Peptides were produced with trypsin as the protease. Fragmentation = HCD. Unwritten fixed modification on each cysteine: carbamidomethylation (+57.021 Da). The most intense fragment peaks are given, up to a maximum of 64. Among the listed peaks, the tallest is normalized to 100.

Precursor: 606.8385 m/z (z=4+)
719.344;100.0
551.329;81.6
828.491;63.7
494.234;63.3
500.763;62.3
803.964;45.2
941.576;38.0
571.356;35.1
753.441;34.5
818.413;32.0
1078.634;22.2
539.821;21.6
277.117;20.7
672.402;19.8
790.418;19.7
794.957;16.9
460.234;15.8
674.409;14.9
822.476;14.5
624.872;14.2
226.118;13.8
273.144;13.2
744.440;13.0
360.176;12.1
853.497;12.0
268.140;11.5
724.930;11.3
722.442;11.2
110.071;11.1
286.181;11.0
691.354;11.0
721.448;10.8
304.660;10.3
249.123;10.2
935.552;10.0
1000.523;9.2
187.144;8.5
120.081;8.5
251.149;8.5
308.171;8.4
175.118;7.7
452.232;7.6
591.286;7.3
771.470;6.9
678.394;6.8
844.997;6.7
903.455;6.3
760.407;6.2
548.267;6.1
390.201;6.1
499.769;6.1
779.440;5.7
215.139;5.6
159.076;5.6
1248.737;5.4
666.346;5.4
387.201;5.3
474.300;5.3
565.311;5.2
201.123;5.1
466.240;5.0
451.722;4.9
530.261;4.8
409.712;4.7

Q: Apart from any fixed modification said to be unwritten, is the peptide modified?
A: Yes. Mods: cyclisation to pyroglutamate on the N-terminus.

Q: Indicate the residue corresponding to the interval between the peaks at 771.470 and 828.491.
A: A gap of 57.021 fits glycine (G), residue mass 57.021.

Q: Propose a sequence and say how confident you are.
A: [Gln->pyro-Glu]-QRPEPQVTGTVGLHLGVTPSVIR
ID confidence: secure

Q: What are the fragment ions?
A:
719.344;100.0 [b6]
551.329;81.6 [?]
828.491;63.7 [y8]
494.234;63.3 [b4]
500.763;62.3 [?]
803.964;45.2 [y16^2+]
941.576;38.0 [y9]
571.356;35.1 [y5]
753.441;34.5 [y15^2+]
818.413;32.0 [b7]
1078.634;22.2 [y10]
539.821;21.6 [y10^2+]
277.117;20.7 [?]
672.402;19.8 [y6]
790.418;19.7 [b15-NH3^2+]
794.957;16.9 [y16-H2O^2+]
460.234;15.8 [b8^2+]
674.409;14.9 [y13^2+]
822.476;14.5 [?]
624.872;14.2 [y12^2+]
226.118;13.8 [PQ internal]
273.144;13.2 [?]
744.440;13.0 [y15-H2O^2+]
360.176;12.1 [b6^2+]
853.497;12.0 [y17^2+]
268.140;11.5 [b2]
724.930;11.3 [y14^2+]
722.442;11.2 [?]
110.071;11.1 [H immonium]
286.181;11.0 [y5^2+]
691.354;11.0 [a6]
721.448;10.8 [?]
304.660;10.3 [?]
249.123;10.2 [?]
935.552;10.0 [?]
1000.523;9.2 [?]
187.144;8.5 [?]
120.081;8.5 [?]
251.149;8.5 [LH internal]
308.171;8.4 [GLH internal]
175.118;7.7 [y1]
452.232;7.6 [?]
591.286;7.3 [b5]
771.470;6.9 [y7]
678.394;6.8 [?]
844.997;6.7 [?]
903.455;6.3 [?]
760.407;6.2 [?]
548.267;6.1 [?]
390.201;6.1 [?]
499.769;6.1 [?]
779.440;5.7 [?]
215.139;5.6 [?]
159.076;5.6 [TG internal]
1248.737;5.4 [y12]
666.346;5.4 [?]
387.201;5.3 [?]
474.300;5.3 [y4]
565.311;5.2 [?]
201.123;5.1 [VT internal]
466.240;5.0 [a4]
451.722;4.9 [b8-NH3^2+]
530.261;4.8 [b10-H2O^2+]
409.712;4.7 [b7^2+]

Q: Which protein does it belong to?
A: Tripeptidyl-peptidase 1 (TPP1, O14773), residues 184 to 206.